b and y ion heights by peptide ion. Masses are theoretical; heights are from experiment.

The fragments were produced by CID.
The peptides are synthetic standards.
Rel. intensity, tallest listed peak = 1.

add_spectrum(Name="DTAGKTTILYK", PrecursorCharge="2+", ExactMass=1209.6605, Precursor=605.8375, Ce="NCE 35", peakList=[(217.082,0.03,"b2"),(288.119,0.01,"b3"),(310.176,0.25,"y2"),(319.200,0.01,"y5^2"),(345.140,0.03,"b4"),(369.723,0.01,"y6^2"),(423.260,0.16,"y3"),(451.253,0.01,"b9^2"),(462.282,0.14,"y8^2"),(473.235,0.04,"b5"),(497.800,0.52,"y9^2"),(536.344,0.05,"y4"),(548.324,1.00,"y10^2"),(574.283,0.11,"b6"),(637.392,0.08,"y5"),(675.331,0.02,"b7"),(738.440,0.43,"y6"),(788.415,0.12,"b8"),(866.535,0.12,"y7"),(901.499,0.24,"b9"),(923.556,0.33,"y8"),(994.593,0.17,"y9"),(1064.562,0.12,"b10")])

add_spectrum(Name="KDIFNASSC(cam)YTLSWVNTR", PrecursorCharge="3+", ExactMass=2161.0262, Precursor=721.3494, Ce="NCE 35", peakList=[(244.129,0.02,"b2"),(245.143,0.02,"y4^2"),(276.167,0.07,"y2"),(309.666,0.01,"b5^2"),(338.182,0.04,"y5^2"),(345.184,0.01,"b6^2"),(357.213,0.03,"b3"),(381.698,0.04,"y6^2"),(390.210,0.32,"y3"),(432.217,0.06,"b8^2"),(438.240,0.06,"y7^2"),(489.278,0.73,"y4"),(504.282,0.05,"b4"),(512.232,0.05,"b9^2"),(570.296,0.05,"y9^2"),(593.763,0.14,"b10^2"),(618.325,0.05,"b5"),(644.287,0.27,"b11^2"),(650.311,0.07,"y10^2"),(675.357,0.74,"y5"),(689.362,0.42,"b6"),(693.827,0.20,"y11^2"),(700.829,0.93,"b12^2"),(737.343,0.05,"y12^2"),(744.345,0.54,"b13^2"),(762.389,1.00,"y6"),(772.862,0.08,"y13^2"),(776.394,0.12,"b7"),(829.883,0.12,"y14^2"),(837.385,0.58,"b14^2"),(863.426,0.08,"b8"),(875.473,0.25,"y7"),(886.919,0.68,"b15^2"),(903.417,0.06,"y15^2"),(943.941,0.30,"b16^2"),(959.959,0.09,"y16^2"),(976.521,0.17,"y8"),(994.465,0.16,"b17^2"),(1023.456,0.10,"b9"),(1139.584,0.05,"y9"),(1186.520,0.09,"b10"),(1287.567,0.07,"b11"),(1299.615,0.01,"y10"),(1386.647,0.01,"y11"),(1400.651,0.04,"b12"),(1487.683,0.02,"b13"),(1673.763,0.01,"b14"),(1772.831,0.01,"b15")])

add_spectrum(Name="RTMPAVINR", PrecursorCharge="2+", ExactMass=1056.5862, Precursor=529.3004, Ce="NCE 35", peakList=[(175.119,0.50,"y1"),(243.628,0.01,"b4^2"),(251.161,0.01,"y4^2"),(258.156,0.06,"b2"),(279.147,0.03,"b5^2"),(289.162,0.09,"y2"),(328.681,0.04,"b6^2"),(335.206,0.12,"y6^2"),(385.223,0.21,"b7^2"),(389.197,0.23,"b3"),(400.726,0.05,"y7^2"),(402.246,0.13,"y3"),(442.245,0.08,"b8^2"),(451.250,0.06,"y8^2"),(486.249,0.10,"b4"),(501.314,0.20,"y4"),(557.286,0.33,"b5"),(572.352,0.06,"y5"),(656.355,1.00,"b6"),(669.404,0.94,"y6"),(769.439,0.67,"b7"),(800.445,0.55,"y7"),(883.482,0.87,"b8"),(901.492,0.99,"y8")])

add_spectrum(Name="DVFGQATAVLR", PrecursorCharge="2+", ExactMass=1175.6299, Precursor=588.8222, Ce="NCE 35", peakList=[(175.119,0.03,"y1"),(215.103,0.07,"b2"),(280.182,0.01,"y5^2"),(288.203,0.21,"y2"),(362.171,0.09,"b3"),(379.730,0.02,"y7^2"),(387.271,0.14,"y3"),(408.240,0.01,"y8^2"),(419.193,0.07,"b4"),(458.309,0.15,"y4"),(481.775,1.00,"y9^2"),(531.309,0.02,"y10^2"),(547.251,0.11,"b5"),(559.356,0.28,"y5"),(618.288,0.11,"b6"),(630.393,0.31,"y6"),(719.336,0.06,"b7"),(758.452,0.12,"y7"),(790.373,0.05,"b8"),(815.473,0.31,"y8"),(889.441,0.12,"b9"),(962.542,0.16,"y9"),(1002.525,0.05,"b10")])